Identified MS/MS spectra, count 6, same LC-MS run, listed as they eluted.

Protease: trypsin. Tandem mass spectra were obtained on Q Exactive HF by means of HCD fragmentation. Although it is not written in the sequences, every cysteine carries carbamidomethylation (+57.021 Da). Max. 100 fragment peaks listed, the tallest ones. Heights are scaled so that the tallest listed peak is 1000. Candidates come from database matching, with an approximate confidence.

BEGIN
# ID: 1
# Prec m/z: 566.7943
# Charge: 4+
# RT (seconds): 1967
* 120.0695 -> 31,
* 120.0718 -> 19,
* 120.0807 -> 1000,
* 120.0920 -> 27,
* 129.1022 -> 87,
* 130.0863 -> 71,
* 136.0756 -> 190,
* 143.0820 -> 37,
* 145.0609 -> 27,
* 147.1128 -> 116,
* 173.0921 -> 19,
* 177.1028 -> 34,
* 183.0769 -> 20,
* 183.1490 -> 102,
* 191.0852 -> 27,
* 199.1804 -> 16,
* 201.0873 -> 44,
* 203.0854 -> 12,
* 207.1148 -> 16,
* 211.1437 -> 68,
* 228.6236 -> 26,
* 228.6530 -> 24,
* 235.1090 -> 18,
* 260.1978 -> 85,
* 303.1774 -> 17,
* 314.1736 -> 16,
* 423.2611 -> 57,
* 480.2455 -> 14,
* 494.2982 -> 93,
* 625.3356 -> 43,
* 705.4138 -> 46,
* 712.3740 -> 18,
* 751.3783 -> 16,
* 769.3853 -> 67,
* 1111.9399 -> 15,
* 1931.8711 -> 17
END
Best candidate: LPIQLHTHYTSGFGSMAYLK
Match probability: 90%
Mods: none
Precursor error: +0.9 ppm
Peak assignments: imm F 120.0807, y1-H2O 129.1022, y1-NH3 130.0863, imm Y 136.0756, int(SG) 145.0609, y1 147.1128, a2 183.1490, int(MA) 203.0854, int(AY-CO) 207.1148, b2 211.1437, int(AY) 235.1090, y2 260.1978, y3 423.2611, y4 494.2982, y5 625.3356, y6 712.3740, y7-H2O 751.3783, y7 769.3853

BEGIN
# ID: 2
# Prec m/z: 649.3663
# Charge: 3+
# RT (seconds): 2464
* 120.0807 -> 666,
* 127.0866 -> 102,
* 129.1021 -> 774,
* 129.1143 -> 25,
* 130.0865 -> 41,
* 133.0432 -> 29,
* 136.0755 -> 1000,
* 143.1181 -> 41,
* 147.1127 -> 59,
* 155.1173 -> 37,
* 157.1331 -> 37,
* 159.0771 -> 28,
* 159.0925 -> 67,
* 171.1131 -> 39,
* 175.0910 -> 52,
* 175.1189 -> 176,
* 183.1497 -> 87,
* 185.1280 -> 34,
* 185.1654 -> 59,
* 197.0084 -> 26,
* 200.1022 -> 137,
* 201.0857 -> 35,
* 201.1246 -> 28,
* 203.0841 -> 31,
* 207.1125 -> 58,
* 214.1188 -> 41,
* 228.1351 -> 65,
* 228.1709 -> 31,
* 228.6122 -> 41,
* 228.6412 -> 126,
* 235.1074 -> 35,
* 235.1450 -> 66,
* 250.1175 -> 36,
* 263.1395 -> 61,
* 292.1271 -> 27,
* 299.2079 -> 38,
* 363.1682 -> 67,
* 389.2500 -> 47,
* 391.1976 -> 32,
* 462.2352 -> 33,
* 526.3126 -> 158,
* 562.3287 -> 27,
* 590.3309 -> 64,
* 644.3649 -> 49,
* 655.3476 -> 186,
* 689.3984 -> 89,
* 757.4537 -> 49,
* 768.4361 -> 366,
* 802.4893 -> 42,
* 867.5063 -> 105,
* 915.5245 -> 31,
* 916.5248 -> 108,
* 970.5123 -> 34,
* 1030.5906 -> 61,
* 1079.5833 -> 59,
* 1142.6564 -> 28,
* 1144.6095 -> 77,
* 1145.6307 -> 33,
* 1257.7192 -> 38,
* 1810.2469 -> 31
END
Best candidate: KVAQYVLNYVLEHTLR
Match probability: 99%
Mods: none
Precursor error: -0.7 ppm
Peak assignments: imm R 129.1143, imm Y 136.0755, int(VA-CO) 143.1181, int(VA) 171.1131, y1 175.1189, int(AQ) 200.1022, int(LN) 228.1351, b2 228.1709, int(YV-CO) 235.1450, int(YV) 263.1395, int(QY) 292.1271, b3 299.2079, int(AQY) 363.1682, y3 389.2500, int(QYV) 391.1976, int(VAQY) 462.2352, y4 526.3126, b5 590.3309, y5 655.3476, b6 689.3984, y6 768.4361, b7 802.4893, y7 867.5063, b8 916.5248, b9 1079.5833, y9 1144.6095

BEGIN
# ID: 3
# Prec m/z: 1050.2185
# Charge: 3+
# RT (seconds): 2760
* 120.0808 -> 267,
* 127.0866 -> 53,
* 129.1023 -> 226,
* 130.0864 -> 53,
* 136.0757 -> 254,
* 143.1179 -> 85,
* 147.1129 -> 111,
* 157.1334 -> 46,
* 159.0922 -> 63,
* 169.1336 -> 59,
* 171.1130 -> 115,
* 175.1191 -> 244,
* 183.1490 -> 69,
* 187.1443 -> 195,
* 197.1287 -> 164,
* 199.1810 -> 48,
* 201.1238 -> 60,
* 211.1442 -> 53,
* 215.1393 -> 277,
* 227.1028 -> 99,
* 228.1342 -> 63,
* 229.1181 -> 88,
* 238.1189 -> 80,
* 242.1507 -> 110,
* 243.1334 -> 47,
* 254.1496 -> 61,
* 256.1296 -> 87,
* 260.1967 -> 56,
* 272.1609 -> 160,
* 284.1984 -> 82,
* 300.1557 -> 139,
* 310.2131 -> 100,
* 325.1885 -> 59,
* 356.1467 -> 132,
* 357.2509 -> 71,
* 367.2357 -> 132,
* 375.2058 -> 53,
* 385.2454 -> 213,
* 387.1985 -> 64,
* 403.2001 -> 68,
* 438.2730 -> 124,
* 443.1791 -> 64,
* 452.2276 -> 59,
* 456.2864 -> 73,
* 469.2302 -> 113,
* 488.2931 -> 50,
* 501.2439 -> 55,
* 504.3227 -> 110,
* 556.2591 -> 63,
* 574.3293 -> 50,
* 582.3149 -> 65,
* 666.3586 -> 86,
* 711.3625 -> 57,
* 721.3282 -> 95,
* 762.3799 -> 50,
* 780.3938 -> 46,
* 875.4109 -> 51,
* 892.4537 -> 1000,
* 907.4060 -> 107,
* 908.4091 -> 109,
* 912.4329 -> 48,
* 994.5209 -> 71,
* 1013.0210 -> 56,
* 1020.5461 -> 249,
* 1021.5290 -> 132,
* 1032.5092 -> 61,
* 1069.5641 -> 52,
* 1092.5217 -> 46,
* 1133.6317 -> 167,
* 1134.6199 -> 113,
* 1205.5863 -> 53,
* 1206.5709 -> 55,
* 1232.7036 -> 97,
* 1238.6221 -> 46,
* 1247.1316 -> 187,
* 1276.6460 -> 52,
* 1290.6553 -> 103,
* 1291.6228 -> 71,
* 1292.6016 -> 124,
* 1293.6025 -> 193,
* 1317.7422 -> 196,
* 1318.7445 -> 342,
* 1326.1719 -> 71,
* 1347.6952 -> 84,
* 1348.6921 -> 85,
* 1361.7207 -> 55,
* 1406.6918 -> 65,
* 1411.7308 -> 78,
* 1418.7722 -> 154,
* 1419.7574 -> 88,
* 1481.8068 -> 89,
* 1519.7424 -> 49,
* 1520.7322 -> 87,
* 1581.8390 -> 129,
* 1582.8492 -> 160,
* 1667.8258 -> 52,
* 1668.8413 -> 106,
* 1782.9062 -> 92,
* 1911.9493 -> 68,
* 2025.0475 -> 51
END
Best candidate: ITIGLASPEEILENSYGEVLKPETINYR
Match probability: 99%
Mods: none
Precursor error: -0.1 ppm
Peak assignments: imm Y 136.0757, int(IG-CO) 143.1179, int(IG) 171.1130, y1 175.1191, a2 187.1443, b2-H2O 197.1287, int(EV-CO) 201.1238, b2 215.1393, int(PE) 227.1028, int(IN) 228.1342, int(EV) 229.1181, int(ASP-H2O) 238.1189, int(GLA) 242.1507, int(EI) 243.1334, int(TIG-H2O) 254.1496, int(ASP) 256.1296, int(TIG) 272.1609, int(IGL) 284.1984, b3-H2O 310.2131, int(PEE) 356.1467, a4 357.2509, b4-H2O 367.2357, b4 385.2454, int(SPEE) 443.1791, y3 452.2276, int(PEEI) 469.2302, int(PEEIL) 582.3149, y5 666.3586, int(PEEILE) 711.3625, y7 892.4537, y17++ 1013.0210, y8 1020.5461, y18++ 1069.5641, y9 1133.6317, y10 1232.7036, y21-NH3++ 1238.6221, y21++ 1247.1316, y22++ 1290.6553, y23++ 1326.1719, y12 1418.7722, y13 1581.8390, y13 M+1 1582.8492, y15 1782.9062, y16 1911.9493, y17 2025.0475

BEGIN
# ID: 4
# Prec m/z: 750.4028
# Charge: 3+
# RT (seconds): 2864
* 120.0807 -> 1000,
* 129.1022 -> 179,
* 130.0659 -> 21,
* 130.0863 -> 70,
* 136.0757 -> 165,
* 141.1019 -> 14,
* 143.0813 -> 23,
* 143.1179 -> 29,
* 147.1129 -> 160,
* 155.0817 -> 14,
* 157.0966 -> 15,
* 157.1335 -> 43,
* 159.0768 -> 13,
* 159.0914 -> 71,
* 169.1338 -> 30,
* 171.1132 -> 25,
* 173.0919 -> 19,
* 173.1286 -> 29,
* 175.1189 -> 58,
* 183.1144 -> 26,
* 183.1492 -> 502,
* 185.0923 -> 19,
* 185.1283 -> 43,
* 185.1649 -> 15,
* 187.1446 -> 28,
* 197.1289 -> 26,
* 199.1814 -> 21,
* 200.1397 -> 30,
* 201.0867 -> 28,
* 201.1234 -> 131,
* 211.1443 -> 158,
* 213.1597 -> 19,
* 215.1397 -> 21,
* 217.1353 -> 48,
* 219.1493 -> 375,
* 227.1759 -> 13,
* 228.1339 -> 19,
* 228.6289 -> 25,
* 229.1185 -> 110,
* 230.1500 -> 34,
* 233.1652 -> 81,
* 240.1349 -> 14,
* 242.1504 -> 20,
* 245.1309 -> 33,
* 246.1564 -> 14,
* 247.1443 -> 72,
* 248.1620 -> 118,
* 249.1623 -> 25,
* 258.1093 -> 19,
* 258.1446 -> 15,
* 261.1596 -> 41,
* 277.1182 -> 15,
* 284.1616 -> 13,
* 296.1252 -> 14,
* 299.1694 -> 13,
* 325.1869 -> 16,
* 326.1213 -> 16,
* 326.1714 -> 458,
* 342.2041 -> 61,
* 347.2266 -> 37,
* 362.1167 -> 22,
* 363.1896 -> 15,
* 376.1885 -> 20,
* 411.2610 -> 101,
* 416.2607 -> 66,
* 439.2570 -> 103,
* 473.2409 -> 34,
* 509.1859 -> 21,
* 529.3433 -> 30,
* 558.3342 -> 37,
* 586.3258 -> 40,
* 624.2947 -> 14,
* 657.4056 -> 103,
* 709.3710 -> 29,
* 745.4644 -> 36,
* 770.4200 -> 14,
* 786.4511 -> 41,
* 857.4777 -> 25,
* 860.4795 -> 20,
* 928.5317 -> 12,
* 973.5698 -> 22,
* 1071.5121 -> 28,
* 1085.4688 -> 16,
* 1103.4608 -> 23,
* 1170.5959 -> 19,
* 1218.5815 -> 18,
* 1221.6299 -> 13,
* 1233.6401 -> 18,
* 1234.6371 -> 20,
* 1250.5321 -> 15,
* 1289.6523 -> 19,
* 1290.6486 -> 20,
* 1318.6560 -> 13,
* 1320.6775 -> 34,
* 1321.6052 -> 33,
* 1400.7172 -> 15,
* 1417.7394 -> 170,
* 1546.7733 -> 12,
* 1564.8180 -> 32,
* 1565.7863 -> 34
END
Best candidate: FVPLDIFPSEMLDRLEVTK
Match probability: 99%
Mods: none
Precursor error: +2.3 ppm
Peak assignments: imm F 120.0807, y1-H2O 129.1022, y1-NH3 130.0863, y1 147.1129, a2 219.1493, y2-H2O 230.1500, b2 247.1443, y2 248.1620, int(PLD) 326.1714, int(LDI) 342.2041, y3 347.2266, int(DIF) 376.1885, int(PLDI) 439.2570, int(DIFP) 473.2409, int(PLDIF) 586.3258, y12++ 709.3710, y6 745.4644, y7 860.4795, y8 973.5698, y10 1233.6401, y10 M+1 1234.6371, y11 1320.6775, y12-NH3 1400.7172, y12 1417.7394, y13-H2O 1546.7733, y13 1564.8180

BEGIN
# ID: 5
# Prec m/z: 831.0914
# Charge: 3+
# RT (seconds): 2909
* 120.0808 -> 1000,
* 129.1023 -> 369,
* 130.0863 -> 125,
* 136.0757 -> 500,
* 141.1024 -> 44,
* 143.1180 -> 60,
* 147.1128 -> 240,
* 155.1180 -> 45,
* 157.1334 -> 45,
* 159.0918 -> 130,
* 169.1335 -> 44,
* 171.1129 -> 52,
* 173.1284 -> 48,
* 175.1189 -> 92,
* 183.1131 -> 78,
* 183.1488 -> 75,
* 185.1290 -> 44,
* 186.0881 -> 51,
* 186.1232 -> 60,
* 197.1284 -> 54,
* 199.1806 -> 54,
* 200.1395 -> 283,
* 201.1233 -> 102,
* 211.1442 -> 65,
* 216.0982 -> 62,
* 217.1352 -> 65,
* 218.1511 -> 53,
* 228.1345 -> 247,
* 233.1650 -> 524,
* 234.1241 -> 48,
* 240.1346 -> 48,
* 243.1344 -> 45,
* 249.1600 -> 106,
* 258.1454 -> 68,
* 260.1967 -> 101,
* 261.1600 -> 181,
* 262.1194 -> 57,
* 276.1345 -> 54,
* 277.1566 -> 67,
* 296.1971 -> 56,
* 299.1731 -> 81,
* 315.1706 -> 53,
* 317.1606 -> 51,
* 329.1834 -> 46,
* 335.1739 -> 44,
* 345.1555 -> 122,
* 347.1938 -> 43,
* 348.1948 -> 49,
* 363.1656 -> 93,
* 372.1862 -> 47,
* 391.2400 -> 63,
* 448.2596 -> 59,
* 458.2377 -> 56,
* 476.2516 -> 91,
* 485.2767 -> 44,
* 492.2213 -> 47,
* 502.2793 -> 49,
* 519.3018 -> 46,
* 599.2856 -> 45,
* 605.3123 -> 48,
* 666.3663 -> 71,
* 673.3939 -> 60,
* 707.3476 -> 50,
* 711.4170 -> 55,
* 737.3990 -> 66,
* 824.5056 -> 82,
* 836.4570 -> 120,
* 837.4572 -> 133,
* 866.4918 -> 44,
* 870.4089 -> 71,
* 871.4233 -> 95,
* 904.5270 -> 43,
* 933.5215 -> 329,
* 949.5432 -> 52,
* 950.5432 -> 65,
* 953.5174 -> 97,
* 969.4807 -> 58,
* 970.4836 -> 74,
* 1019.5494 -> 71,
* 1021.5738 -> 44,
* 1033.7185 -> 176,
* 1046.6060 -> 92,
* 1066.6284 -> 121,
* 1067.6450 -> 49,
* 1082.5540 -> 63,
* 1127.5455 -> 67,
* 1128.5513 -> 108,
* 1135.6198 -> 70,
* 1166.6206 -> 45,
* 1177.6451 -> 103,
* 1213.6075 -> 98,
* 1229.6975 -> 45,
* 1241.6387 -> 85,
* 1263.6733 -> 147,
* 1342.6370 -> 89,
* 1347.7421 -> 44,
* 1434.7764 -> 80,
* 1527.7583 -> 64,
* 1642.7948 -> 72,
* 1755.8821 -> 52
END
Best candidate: IFGGTFIIDGKEMESSLFQMIK
Match probability: 99%
Mods: none
Precursor error: -0.6 ppm
Peak assignments: imm F 120.0808, y1-H2O 129.1023, y1-NH3 130.0863, y1 147.1128, int(GGT) 216.0982, a2 233.1650, y2 260.1967, b2 261.1600, int(FGG) 262.1194, int(SLF) 348.1948, int(FGGT) 363.1656, y3 391.2400, a5 448.2596, b5-H2O 458.2377, b5 476.2516, y4-NH3 502.2793, y4 519.3018, b6-H2O 605.3123, y5 666.3663, y7 866.4918, y8 953.5174, y9 1082.5540, y10 1213.6075, y11 1342.6370, y13 1527.7583, y14 1642.7948, y15 1755.8821

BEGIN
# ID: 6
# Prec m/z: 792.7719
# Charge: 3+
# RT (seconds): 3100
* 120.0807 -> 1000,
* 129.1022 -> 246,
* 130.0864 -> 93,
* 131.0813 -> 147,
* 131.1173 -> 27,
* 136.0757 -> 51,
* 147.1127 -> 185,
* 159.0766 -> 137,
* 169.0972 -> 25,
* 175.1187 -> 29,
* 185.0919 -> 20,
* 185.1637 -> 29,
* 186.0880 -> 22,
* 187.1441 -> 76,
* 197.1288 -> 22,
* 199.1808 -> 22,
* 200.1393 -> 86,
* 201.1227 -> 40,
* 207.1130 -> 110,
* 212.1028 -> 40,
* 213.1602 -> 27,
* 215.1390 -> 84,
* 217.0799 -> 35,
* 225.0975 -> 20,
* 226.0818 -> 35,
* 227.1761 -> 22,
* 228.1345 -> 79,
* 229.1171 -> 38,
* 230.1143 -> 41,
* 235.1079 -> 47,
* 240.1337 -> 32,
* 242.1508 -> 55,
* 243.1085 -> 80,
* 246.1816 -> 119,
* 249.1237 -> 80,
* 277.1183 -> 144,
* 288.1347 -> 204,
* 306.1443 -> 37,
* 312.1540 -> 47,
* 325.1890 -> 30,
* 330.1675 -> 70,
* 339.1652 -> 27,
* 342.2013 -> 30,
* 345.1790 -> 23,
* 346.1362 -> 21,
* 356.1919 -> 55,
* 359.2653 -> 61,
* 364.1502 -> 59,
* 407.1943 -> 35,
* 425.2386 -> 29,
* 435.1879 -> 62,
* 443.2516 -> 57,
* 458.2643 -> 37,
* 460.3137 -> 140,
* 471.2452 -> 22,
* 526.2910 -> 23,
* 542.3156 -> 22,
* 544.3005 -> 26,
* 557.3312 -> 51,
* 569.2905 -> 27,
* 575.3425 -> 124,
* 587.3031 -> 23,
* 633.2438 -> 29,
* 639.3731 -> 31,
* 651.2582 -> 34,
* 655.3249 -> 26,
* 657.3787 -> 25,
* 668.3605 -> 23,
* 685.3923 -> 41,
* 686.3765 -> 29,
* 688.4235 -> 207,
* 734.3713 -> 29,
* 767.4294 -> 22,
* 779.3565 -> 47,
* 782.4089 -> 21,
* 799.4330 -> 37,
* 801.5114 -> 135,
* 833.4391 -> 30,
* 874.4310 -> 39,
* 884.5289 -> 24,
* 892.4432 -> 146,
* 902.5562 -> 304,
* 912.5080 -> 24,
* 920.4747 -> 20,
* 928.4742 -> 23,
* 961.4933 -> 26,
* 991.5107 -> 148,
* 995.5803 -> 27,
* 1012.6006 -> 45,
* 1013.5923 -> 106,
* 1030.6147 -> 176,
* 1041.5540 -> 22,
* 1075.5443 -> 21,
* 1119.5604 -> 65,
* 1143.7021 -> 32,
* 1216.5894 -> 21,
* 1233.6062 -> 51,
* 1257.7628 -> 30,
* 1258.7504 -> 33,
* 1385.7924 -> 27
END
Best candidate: ASFESEKLVQNLQTLLDTLVK
Match probability: 99%
Mods: none
Precursor error: -0.4 ppm
Peak assignments: imm F 120.0807, y1-H2O 129.1022, y1-NH3 130.0864, a2 131.0813, y1 147.1127, b2 159.0766, int(LV-CO) 185.1637, int(TL-CO) 187.1441, int(TL-H2O) 197.1288, int(LL-CO) 199.1808, int(VQ-CO) 200.1393, int(LD-CO) 201.1227, int(SF-CO) 207.1130, int(QT-H2O) 212.1028, int(LV) 213.1602, int(TL) 215.1390, int(ES) 217.0799, int(LL) 227.1761, int(VQ) 228.1345, int(LD) 229.1171, int(QT) 230.1143, int(SF) 235.1079, int(LQ) 242.1508, int(QN) 243.1085, y2 246.1816, int(FE-CO) 249.1237, int(FE) 277.1183, b3-H2O 288.1347, b3 306.1443, int(LDT-H2O) 312.1540, int(LDT) 330.1675, int(LLD) 342.2013, int(SEK) 345.1790, int(QNL) 356.1919, y3 359.2653, int(SFE) 364.1502, a4 407.1943, b4 435.1879, int(TLLD) 443.2516, int(SEKL) 458.2643, y4 460.3137, y5-H2O 557.3312, y5 575.3425, b6 651.2582, y6 688.4235, b7 779.3565, y7 801.5114, b8-H2O 874.4310, b8 892.4432, y8 902.5562, b9 991.5107, y9-H2O 1012.6006, y9-NH3 1013.5923, y9 1030.6147, b10 1119.5604, y10 1143.7021, b11-NH3 1216.5894, b11 1233.6062, y12 1385.7924